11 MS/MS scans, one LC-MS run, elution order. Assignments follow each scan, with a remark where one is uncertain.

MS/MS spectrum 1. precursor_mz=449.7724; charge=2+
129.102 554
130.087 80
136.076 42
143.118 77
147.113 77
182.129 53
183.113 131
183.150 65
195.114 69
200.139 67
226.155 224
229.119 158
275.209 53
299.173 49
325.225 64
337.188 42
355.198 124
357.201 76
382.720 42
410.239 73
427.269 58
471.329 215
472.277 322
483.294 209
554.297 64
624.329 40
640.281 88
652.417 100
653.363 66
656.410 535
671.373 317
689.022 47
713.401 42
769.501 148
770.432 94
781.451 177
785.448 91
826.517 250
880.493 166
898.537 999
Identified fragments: {"y4": 472.28, "y6": 671.37, "y7": 770.43, "b4": 427.27, "b6": 652.42, "b7": 781.45, "y2-H2O": 229.12, "y6-H2O": 653.36, "b4-NH3": 410.24, "b7-NH3++": 382.72, "precursor": 898.54, "internal VAQ": 299.17, "internal PKE-H2O": 337.19, "internal PKE": 355.20}
Putative peptide: KVAQPKEV
Assignment confidence: very likely
Molecular formula: C40H71N11O12 | Theoretical neutral mass: 897.5284 Da | Mass error: +2.1 ppm | Share of listed intensity explained: 43% | Backbone bonds with an ion: 5 of 7 | Order not fixed by the main ion series: A3-Q4, P5-K6

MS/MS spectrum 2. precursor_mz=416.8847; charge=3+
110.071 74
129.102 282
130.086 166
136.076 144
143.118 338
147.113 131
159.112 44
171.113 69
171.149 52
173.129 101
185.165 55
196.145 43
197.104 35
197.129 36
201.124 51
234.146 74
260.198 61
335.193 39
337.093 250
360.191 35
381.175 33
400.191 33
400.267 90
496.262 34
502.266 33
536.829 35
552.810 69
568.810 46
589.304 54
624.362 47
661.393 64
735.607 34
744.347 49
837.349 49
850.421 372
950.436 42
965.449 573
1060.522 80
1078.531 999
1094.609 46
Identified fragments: {"y1": 147.11, "y2": 234.15, "y3": 335.19, "y8": 850.42, "y9": 965.45, "y10": 1078.53, "y11++": 589.30, "b2": 171.11, "y1-H2O": 129.10, "y1-NH3": 130.09, "y10-H2O": 1060.52, "a2": 143.12}
Putative peptide: AVIDNGRGMTSK
Assignment confidence: near certain
Molecular formula: C50H89N17O18S | Theoretical neutral mass: 1247.6292 Da | Mass error: +2.4 ppm | Share of listed intensity explained: 65% | Backbone bonds with an ion: 7 of 11 | From protein: Structural maintenance of chromosomes flexible hinge domain-containing protein 1 (SMCHD1, A6NHR9) | Order not fixed by the main ion series: N5-M9

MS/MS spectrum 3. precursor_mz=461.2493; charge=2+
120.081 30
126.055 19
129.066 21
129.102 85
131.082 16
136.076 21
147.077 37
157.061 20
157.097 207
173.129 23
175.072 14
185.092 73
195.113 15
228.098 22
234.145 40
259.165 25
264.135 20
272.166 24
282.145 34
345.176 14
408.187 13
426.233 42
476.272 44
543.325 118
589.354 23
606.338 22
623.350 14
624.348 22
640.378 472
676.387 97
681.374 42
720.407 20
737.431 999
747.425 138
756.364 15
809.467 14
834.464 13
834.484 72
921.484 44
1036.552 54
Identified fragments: {"y2": 234.15, "y4": 476.27, "y5": 589.35, "y6": 676.39, "y7": 747.43, "y8": 834.46, "b2": 175.07, "y1-H2O": 129.10, "y3-H2O": 345.18, "b2-H2O": 157.06, "b3-H2O": 228.10, "a2": 147.08, "precursor": 921.48}
Putative peptide: SSASILESK
Assignment confidence: near certain
Molecular formula: C38H68N10O16 | Theoretical neutral mass: 920.4815 Da | Mass error: +2.8 ppm | Share of listed intensity explained: 19% | Backbone bonds with an ion: 6 of 8 | From protein: Bifunctional glutamate/proline--tRNA ligase (EPRS1, P07814) | Order not fixed by the main ion series: L6-E7, S8-K9

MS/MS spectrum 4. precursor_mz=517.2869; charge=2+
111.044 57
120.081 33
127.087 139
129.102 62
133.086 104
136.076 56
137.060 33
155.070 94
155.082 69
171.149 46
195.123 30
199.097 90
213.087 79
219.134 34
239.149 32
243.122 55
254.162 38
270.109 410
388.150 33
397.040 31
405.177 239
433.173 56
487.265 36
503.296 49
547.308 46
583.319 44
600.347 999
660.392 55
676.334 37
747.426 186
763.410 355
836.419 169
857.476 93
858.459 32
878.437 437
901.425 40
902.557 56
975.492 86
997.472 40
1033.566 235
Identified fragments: no assignments
Putative peptide: unknown
Some peaks fit a peptide that may have been co-isolated: GPDYPRQSI, 2+, precursor 516.76. Ions: b2 155.08, y2 219.13, b3 270.11, b4 433.17, y4 503.30, y5 600.35, y6 763.41, y7 878.44, y8 975.49

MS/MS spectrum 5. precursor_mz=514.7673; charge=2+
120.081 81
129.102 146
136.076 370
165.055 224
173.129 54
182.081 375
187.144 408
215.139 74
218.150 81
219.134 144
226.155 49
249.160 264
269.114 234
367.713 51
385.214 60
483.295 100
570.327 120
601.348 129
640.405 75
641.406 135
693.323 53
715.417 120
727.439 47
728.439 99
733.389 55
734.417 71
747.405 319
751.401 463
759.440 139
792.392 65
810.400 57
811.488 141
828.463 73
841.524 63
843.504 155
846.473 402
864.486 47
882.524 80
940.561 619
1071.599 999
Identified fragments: {"y2": 219.13, "b9": 810.40, "b8-H2O": 693.32, "b9-H2O": 792.39}
Putative peptide: SPPSPASSVSL
Assignment confidence: toss-up

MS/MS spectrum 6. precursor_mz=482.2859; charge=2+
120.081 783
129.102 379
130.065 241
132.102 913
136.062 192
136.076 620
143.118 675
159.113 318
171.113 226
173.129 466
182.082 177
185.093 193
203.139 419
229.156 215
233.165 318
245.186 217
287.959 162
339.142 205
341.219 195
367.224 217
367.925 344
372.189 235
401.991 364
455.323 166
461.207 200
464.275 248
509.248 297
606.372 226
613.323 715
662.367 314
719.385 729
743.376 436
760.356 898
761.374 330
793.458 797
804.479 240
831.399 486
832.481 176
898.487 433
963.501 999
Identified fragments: {"y1": 132.10, "y2": 245.19, "y4": 455.32, "y7": 793.46, "b2": 171.11, "b4": 372.19, "b5": 509.25, "b7": 719.39, "a2": 143.12, "internal NSH": 339.14}
Putative peptide: AVNSHPILL
Assignment confidence: very likely
Molecular formula: C44H74N12O12 | Theoretical neutral mass: 962.5549 Da | Mass error: +2.4 ppm | Share of listed intensity explained: 28% | Backbone bonds with an ion: 5 of 8 | From protein: Divergent protein kinase domain 2B (DIPK2B, Q9H7Y0) | Order not fixed by the main ion series: A1-V2, N3-S4, P6-I7

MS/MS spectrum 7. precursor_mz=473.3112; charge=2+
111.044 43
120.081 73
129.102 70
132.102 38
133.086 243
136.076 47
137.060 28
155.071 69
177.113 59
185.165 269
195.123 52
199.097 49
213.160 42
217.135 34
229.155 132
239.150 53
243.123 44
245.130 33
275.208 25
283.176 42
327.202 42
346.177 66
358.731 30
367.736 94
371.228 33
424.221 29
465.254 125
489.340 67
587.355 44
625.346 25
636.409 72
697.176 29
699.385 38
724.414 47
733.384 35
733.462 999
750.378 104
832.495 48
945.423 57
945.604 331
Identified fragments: {"y2": 275.21, "y4": 489.34, "y5": 636.41, "y6": 733.46, "b2": 213.16, "y1-H2O": 129.10, "a2": 185.17, "internal PF-CO": 217.14, "internal PF": 245.13, "internal PFT": 346.18, "internal PFTIK": 587.36, "imm. F": 120.08}
Putative peptide: VIPFTIKK
Assignment confidence: very likely
Molecular formula: C47H80N10O10 | Theoretical neutral mass: 944.6059 Da | Mass error: +2.1 ppm | Share of listed intensity explained: 48% | Backbone bonds with an ion: 4 of 7 | From protein: Filamin-A (FLNA, P21333) | Order not fixed by the main ion series: V1-I2, T5-I6

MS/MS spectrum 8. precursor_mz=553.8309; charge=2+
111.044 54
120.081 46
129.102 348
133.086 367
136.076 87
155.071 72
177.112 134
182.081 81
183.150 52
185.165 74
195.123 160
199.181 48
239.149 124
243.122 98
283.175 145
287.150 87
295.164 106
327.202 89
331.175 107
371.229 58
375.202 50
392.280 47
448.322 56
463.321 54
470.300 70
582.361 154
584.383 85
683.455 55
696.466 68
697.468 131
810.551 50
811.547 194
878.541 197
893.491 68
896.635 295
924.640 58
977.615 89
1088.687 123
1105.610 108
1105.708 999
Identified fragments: no assignments
Putative peptide: none found

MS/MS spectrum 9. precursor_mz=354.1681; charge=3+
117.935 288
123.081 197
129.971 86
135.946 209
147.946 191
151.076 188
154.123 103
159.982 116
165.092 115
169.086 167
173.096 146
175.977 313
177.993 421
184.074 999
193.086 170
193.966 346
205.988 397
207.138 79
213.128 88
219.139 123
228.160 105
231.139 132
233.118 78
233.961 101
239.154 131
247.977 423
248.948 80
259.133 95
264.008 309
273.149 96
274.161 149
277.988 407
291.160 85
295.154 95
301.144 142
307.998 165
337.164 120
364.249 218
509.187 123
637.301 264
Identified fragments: no assignments
Putative peptide: unidentified

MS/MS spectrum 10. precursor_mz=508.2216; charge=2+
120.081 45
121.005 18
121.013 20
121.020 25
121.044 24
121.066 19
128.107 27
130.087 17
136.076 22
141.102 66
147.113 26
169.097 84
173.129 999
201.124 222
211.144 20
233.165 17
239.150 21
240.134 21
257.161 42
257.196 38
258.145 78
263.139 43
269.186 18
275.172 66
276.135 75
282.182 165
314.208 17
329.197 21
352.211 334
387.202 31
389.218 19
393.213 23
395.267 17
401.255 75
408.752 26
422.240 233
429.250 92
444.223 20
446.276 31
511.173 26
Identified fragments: no assignments
Putative peptide: no peptide assigned

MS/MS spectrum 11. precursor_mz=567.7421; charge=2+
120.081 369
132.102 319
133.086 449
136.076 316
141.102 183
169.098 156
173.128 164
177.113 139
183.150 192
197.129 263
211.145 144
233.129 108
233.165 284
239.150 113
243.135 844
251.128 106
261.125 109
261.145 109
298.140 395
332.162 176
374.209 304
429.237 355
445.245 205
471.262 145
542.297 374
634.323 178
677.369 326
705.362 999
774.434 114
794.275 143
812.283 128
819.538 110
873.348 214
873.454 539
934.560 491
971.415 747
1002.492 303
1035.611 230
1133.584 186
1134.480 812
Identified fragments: no assignments
Putative peptide: unidentified

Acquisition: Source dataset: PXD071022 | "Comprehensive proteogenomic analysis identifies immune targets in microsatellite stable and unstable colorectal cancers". The specimen is from Homo sapiens. Recorded for this sample: material: primary tumor tissue (colon); clinical group: colorectal adenocarcinoma; extract: HLA class I peptides (W6/32 immunoprecipitation). No protease was used to prepare these peptides. The measurements were made on Orbitrap Ascend.